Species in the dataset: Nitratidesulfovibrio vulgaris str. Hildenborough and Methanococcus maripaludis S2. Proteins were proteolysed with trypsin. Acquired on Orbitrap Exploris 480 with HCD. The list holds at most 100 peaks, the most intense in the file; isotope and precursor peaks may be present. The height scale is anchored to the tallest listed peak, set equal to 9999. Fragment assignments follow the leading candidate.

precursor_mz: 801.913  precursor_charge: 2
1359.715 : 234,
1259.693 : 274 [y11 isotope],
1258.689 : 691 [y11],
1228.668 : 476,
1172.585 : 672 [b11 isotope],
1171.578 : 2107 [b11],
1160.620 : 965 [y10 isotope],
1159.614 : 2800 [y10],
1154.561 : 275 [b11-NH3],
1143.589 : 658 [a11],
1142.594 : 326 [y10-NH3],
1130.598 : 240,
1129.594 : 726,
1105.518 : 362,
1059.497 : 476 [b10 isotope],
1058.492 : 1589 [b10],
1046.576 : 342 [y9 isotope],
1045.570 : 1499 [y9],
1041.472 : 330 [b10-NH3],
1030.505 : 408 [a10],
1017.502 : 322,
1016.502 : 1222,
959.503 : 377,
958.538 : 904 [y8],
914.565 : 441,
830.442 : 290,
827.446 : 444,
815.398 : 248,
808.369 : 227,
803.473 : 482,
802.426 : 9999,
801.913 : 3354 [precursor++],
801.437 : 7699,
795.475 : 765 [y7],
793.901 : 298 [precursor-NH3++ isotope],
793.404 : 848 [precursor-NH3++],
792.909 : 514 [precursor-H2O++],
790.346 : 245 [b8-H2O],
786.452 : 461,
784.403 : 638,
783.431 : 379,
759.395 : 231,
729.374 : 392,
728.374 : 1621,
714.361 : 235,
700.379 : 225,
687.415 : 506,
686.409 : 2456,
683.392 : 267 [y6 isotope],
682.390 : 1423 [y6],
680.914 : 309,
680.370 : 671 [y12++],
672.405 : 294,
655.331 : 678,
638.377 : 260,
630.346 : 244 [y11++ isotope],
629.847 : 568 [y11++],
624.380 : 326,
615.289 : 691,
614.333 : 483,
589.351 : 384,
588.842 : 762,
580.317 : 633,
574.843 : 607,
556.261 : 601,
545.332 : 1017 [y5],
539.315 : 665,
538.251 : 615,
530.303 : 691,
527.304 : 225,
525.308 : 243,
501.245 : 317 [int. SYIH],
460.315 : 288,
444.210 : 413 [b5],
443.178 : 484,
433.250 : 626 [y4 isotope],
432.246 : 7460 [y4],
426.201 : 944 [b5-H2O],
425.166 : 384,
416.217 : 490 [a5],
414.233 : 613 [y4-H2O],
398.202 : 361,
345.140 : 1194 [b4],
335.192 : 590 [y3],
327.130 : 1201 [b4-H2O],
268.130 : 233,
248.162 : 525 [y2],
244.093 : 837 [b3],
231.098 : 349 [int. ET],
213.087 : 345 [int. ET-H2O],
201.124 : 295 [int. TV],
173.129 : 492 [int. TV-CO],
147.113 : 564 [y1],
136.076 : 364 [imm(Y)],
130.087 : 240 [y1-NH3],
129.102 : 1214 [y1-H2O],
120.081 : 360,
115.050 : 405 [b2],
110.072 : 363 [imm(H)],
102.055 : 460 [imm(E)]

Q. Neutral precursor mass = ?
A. Subtract 1.00728 from the m/z and multiply the result by 2: 1601.811 Da.

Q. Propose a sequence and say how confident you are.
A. GGETVNSYIHIPSTK - 99%

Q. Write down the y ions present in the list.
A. y1, y2, y3, y4, y5, y6, y7, y8, y9, y10, y11 and y12.

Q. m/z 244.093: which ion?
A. The peak at m/z 244.093 comes from b3, that is, the first 3 residues (GGE), charge 1+.

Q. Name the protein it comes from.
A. Conserved hypothetical archaeal protein (MMP0934, Q6LYQ4, Methanococcus maripaludis), residues 214 to 228.

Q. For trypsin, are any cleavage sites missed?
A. Missed cleavages: none.